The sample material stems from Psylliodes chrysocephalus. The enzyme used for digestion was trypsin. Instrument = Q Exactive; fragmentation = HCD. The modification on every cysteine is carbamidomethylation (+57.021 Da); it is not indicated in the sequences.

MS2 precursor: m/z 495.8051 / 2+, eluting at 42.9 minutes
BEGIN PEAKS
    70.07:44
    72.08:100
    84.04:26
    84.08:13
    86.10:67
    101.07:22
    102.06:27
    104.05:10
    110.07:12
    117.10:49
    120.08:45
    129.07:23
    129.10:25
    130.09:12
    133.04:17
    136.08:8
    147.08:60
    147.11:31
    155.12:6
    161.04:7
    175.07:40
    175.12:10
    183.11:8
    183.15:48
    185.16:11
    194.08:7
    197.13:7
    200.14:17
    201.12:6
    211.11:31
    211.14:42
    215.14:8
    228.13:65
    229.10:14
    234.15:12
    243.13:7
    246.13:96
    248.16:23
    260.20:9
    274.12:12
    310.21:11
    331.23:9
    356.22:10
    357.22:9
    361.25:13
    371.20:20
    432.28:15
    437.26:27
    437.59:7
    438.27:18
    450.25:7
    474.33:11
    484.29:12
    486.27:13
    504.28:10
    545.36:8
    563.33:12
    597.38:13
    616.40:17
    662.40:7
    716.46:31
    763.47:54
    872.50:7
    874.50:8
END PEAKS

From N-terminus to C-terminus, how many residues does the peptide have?
9 residues.

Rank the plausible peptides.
{"VQFALTAIK": "very high"}

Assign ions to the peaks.
72.08 [imm. V] | 84.04 [imm. Q-NH3] | 84.08 [imm. K-NH3] | 86.10 [imm. L/I] | 101.07 [imm. Q] | 120.08 [imm. F] | 129.10 [y1-H2O] | 130.09 [y1-NH3] | 147.11 [y1] | 200.14 [a2] | 211.11 [b2-NH3] | 228.13 [b2] | 260.20 [y2] | 331.23 [y3] | 357.22 [internal ALTA] | 432.28 [y4] | 437.26 [y8-H2O++] | 545.36 [y5] | 616.40 [y6] | 763.47 [y7] | 874.50 [y8-NH3]

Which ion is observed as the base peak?
At m/z 72.08: imm. V, corresponding to the immonium ion of valine.

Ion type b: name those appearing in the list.
b2.

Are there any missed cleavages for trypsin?
No.

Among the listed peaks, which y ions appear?
y1, y2, y3, y4, y5, y6 and y7.